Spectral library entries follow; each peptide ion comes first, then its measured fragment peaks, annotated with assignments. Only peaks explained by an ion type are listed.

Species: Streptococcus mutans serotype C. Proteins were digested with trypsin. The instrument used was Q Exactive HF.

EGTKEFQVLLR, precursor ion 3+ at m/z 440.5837
120.081, 1000 [imm F]
401.287, 753 [y3]
500.354, 583 [y4]
175.118, 450 [y1]
288.202, 399 [y2]
527.246, 356 [b5-H2O]
611.387, 319 [y5-NH3]
674.315, 204 [b6-H2O]
101.072, 145 [imm Q]
102.055, 76 [a1]
158.092, 66 [y1-NH3]
802.377, 50 [b7-H2O]
628.413, 49 [y5]
ID confidence: near certain